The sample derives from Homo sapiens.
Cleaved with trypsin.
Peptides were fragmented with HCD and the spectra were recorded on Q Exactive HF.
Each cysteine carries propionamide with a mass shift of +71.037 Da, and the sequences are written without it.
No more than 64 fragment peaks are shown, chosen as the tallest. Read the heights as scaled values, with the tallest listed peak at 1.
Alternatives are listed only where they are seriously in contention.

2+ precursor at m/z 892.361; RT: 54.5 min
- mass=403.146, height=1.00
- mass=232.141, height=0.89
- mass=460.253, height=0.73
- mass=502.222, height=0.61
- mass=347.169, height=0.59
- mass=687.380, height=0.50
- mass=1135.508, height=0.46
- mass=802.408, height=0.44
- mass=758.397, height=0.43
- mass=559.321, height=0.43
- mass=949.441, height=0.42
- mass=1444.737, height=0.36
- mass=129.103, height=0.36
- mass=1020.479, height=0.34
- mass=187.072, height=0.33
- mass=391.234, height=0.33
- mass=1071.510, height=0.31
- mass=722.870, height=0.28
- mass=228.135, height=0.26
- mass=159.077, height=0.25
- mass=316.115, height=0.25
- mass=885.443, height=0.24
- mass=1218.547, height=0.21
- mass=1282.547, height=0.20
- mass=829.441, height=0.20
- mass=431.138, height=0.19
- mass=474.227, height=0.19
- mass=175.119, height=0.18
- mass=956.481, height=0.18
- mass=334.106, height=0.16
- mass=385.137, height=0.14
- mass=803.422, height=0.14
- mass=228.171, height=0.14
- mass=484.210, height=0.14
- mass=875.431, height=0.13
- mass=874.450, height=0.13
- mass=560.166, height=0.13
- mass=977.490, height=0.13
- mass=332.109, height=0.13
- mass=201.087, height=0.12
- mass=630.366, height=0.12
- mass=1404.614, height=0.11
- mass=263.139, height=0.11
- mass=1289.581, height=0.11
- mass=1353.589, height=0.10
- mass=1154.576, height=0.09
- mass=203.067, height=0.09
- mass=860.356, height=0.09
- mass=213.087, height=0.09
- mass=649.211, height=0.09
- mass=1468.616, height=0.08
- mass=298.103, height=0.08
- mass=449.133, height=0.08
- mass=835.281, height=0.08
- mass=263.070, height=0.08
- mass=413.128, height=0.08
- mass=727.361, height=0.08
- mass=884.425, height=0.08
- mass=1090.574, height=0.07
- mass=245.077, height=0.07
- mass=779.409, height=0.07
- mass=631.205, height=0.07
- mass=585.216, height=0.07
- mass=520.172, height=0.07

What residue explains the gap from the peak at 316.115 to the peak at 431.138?
Here the gap is 115.023, a match for aspartate (D) with its residue mass of 115.027.

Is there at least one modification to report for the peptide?
Yes. Reportable: oxidation on M6 and oxidation on M9.

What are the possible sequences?
DAEDAM[+15.9949]DAM[+15.9949]DGAVLDGR
Confidence in the match: 99%

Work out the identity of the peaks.
* 403.146 = a4
* 232.141 = y2
* 460.253 = y4
* 347.169 = y3
* 687.380 = y7
* 1135.508 = y11
* 802.408 = y8
* 559.321 = y5
* 949.441 = y9
* 1020.479 = y10
* 187.072 = b2
* 1071.510 = y11-CH4SO
* 228.135 = int. GAV
* 159.077 = a2
* 316.115 = b3
* 885.443 = y9-CH4SO
* 1218.547 = y12-CH4SO
* 1282.547 = y12
* 431.138 = b4
* 175.119 = y1
* 956.481 = y10-CH4SO
* 334.106 = int. DAM[+15.9949]
* 201.087 = int. AE
* 630.366 = y6
* 1404.614 = y14-CH4SO
* 1289.581 = y13-CH4SO
* 1353.589 = y13
* 649.211 = b6
* 1468.616 = y14
* 298.103 = b3-H2O
* 449.133 = int. DAM[+15.9949]D
* 835.281 = b8
* 263.070 = int. M[+15.9949]D
* 413.128 = b4-H2O
* 245.077 = int. ED
* 631.205 = b6-H2O
* 585.216 = b6-CH4SO

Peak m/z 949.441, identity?
You are looking at y9 at m/z 949.441, which corresponds to the last 9 residues (MDGAVLDGR), charge 1+.

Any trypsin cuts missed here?
No site was missed.

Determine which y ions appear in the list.
y1, y2, y3, y4, y5, y6, y7, y8, y9, y10, y11, y12, y13 and y14.

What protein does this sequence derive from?
Serine/arginine-rich splicing factor 2 (SRSF2, Q01130), residues 67 to 83.